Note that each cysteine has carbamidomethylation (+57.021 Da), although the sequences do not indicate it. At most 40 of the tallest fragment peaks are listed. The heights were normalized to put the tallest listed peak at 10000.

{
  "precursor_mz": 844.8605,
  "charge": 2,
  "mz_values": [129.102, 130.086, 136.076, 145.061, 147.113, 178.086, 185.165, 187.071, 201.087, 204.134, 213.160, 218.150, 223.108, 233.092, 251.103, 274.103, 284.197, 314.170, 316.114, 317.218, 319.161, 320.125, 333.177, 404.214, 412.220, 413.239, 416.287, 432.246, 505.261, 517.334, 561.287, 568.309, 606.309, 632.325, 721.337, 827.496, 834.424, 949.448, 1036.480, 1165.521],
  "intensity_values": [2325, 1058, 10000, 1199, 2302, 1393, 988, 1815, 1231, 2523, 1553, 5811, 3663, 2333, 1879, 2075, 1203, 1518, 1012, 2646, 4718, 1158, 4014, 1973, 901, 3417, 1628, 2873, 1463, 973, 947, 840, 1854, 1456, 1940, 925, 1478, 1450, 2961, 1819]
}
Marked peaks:
| m/z | ion |
|---|---|
| 147.113 | y1 |
| 218.150 | y2 |
| 333.177 | y3 |
| 404.214 | y4 |
| 505.261 | y5 |
| 606.309 | y6 |
| 721.337 | y7 |
| 834.424 | y8 |
| 949.448 | y9 |
| 1036.480 | y10 |
| 1165.521 | y11 |
| 251.103 | b2 |
| 129.102 | y1-H2O |
| 130.086 | y1-NH3 |
| 233.092 | b2-H2O |
| 320.125 | b3-H2O |
| 223.108 | a2 |
| 145.061 | int(SG) |
| 187.071 | int(GE) |
| 274.103 | int(SGE) |
| 316.114 | int(GEE) |
| 136.076 | Imm-Y |
Best match: YSSGEESDLDTTAN(deam)AK [secure]
PTMs: deamidation on N14
Calculated monoisotopic mass: 1687.7061 Da
Precursor error: +0.2 ppm
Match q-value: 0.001
Stretches of unproven order: Y1-S2, S3-E5

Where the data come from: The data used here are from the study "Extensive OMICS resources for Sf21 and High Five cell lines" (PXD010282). Species listed for the study: Spodoptera frugiperda and Trichoplusia ni. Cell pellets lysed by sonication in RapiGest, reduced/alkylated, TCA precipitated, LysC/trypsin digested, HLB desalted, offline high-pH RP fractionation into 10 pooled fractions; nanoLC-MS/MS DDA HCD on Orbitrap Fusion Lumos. The sample: strain: Sf21; material: cells; extract: tryptic peptides, high pH reversed-phase prefractionated; method: MaxQuant Andromeda peak list, HCD FTMS. Peptides were generated by digestion with trypsin. Fragment peaks have been charge-reduced to 1+ wherever their charge could be determined.